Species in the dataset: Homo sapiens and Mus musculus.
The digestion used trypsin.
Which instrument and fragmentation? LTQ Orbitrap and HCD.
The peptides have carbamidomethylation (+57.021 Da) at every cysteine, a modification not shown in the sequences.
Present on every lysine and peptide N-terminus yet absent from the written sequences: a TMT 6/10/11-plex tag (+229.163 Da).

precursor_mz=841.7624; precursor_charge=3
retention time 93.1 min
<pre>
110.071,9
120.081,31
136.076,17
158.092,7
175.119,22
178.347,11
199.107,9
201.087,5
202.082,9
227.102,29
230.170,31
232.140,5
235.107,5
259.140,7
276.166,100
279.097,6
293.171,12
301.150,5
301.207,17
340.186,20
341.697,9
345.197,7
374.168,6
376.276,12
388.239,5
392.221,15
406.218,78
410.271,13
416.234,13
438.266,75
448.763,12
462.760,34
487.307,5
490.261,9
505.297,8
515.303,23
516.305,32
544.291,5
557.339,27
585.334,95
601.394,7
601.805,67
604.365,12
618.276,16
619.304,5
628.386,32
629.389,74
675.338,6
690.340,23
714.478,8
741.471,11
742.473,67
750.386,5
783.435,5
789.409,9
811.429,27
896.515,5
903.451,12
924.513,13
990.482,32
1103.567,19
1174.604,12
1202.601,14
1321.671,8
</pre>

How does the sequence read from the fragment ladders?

A precursor at m/z 841.7624 with charge 3+ means a neutral mass of 2522.265 Da.

y series read C-terminus first; origin at water plus a proton (19.018):
y1 175.119: +156.101 = R
y2 276.166: +101.047 = T
y4 490.261: +214.095 = a gap that may be D + V (this step gives no order)
y5 619.304: +129.043 = E
y6 690.340: +71.036 = A
y7 789.409: +99.069 = V
y8 903.451: +114.042 = N
y9 990.482: +87.031 = S
y10 1103.567: +113.085 = L/I
y11 1174.604: +71.037 = A
y12 1321.671: +147.067 = F
From the final y ion to the full peptide (MH+): 1201.60 = a gap, not read here

We read the b series from the N-terminus, starting from a proton (1.007):
b1 301.207: +300.200 = A with the terminal +229.16
b2 438.266: +137.059 = H
b3 585.334: +147.068 = F
b5 811.429: +226.095 = a gap that may be E + P (this step gives no order)
b6 924.513: +113.084 = L/I
b8 1202.601: +278.088 = a gap that may be D + Y, or M + M(+15.99) (this step gives no order)

Combined: AHF<gap 226.095>L<gap 278.088>FALSNVAE<gap 214.095>TR. These steps give only the mass of each gap. L = Leu or Ile.

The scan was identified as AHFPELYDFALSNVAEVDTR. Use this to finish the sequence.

PE weighs 226.095, for the gap of 226.095.
YD weighs 278.090, for the gap of 278.088.
VD weighs 214.095, for the gap of 214.095.
Its calculated mass is 2522.264 Da, and the precursor gives 2522.265.

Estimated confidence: 99%
Identified fragments:
110.071	H immonium
120.081	F immonium
136.076	Y immonium
158.092	y1-17
175.119	y1
199.107	int. PE-28
201.087	int. AE
202.082	int. SN
227.102	int. PE
230.170	tag ion
259.140	y2-17
276.166	y2
279.097	int. YD
293.171	b3(2+)
301.150	y5-18(2+)
301.207	b1
340.186	int. PEL
341.697	b4(2+)
374.168	y3-17
406.218	b5(2+)
410.271	a2
438.266	b2
462.760	b6(2+)
490.261	y4
544.291	b7(2+)
557.339	a3
585.334	b3
601.805	b8(2+)
618.276	int. PELYD
619.304	y5
675.338	b9(2+)
690.340	y6
783.435	a5
789.409	y7
811.429	b5
896.515	a6
903.451	y8
924.513	b6
990.482	y9
1103.567	y10
1174.604	y11
1202.601	b8
1321.671	y12